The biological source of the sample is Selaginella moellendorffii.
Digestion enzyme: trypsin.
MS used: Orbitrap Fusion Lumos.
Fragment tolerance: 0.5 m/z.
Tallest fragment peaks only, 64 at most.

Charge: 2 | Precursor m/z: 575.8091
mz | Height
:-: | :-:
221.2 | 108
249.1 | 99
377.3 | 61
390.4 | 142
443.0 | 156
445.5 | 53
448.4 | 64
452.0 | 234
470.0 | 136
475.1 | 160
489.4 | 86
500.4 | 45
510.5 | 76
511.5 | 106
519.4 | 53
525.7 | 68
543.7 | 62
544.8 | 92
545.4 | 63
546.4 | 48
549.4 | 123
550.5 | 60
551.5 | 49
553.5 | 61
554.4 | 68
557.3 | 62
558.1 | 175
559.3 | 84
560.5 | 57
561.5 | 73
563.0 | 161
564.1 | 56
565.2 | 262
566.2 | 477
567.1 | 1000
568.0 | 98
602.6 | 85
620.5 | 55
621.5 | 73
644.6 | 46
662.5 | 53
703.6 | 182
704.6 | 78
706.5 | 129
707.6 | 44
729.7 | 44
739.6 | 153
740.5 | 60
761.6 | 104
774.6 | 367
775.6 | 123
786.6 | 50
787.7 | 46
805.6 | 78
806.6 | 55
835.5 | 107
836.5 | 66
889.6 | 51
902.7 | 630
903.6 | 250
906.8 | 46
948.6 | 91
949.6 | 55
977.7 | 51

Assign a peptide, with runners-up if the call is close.
TFQATLVGADK, probability 99%

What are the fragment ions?
221.2  a2
249.1  b2
377.3  b3
390.4  y4
443.0  y9-H2O^2
448.4  b4
452.0  y9^2
489.4  y5
549.4  b5
550.5  b5 iso1
567.1  precursor-H2O^2
602.6  y6
662.5  b6
703.6  y7
704.6  y7 iso1
761.6  b7
774.6  y8
775.6  y8 iso1
889.6  b9
902.7  y9
903.6  y9 iso1

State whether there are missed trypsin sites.
None present.

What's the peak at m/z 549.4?
The ion at m/z 549.4 is b5, corresponding to the first 5 residues (TFQAT), charge 1+.